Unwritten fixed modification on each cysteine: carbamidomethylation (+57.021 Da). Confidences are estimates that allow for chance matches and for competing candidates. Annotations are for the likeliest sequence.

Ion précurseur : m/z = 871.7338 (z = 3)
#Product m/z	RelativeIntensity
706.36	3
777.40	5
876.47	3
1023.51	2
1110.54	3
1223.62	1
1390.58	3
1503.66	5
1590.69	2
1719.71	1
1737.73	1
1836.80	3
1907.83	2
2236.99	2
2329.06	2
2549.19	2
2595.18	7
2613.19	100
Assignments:
706.36 → y_5
777.40 → y_6 +A
876.47 → y_7 +V
1023.51 → y_8 +M[Oxidation]
1110.54 → y_9 +S
1223.62 → y_10 +L
2329.06 → y_19
1390.58 → b_11
1503.66 → b_12 +L
1590.69 → b_13 +S
1737.73 → b_14 +M[Oxidation]
1836.80 → b_15 +V
1907.83 → b_16 +A
2236.99 → b_18 +DK[hydroxyisobutyryl]
1719.71 → b_14-H2O
2613.19 → prec
Interpretation: FHTVRDEECSELSM[Oxidation]VADK[hydroxyisobutyryl]TEK
Confidence: 0.40
Alternatives: none

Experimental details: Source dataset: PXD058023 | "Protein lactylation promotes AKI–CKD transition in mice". In terms of species, the sample is from Mus musculus. Sample conditions: material: kidney. Proteins were cut into peptides with trypsin. The experiment used timsTOF Pro as its mass spectrometer. The software merged each recognised isotope cluster into one peak at charge 1.